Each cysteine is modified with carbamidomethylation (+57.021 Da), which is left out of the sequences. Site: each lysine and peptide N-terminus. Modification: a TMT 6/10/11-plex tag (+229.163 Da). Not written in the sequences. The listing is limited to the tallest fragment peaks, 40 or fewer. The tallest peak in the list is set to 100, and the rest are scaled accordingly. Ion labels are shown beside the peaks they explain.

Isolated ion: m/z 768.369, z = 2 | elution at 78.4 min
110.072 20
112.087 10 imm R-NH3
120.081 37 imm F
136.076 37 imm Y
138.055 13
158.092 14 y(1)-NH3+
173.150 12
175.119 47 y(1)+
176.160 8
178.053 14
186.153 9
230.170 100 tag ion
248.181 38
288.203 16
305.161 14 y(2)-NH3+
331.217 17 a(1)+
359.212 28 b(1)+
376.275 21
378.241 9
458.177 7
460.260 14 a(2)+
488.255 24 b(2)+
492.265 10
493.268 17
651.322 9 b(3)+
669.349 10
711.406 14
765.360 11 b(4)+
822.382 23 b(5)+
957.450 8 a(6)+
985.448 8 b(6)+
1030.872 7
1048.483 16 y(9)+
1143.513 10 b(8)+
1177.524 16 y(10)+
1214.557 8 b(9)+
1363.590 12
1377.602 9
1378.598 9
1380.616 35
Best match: EEYNGYTGAFR, 99%
Elemental formula: C66[13C]4H99N16[15N]O22; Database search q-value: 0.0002

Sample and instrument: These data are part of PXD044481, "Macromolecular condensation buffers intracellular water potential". Sample organism: Mus musculus. Lysis in urea, Lys-C/trypsin digestion, TMT10plex labelling, pooled, basic pH reverse-phase fractionation into 18 fractions, nanoLC-MS/MS on Q Exactive Plus, data-dependent acquisition. Sample details: material: primary lung fibroblasts; tmt channels: control, hypoosmotic, hyperosmotic, low temperature, high temperature (duplicates) mixed in one run. Protein digestion was performed with trypsin. Tandem mass spectra were obtained by HCD.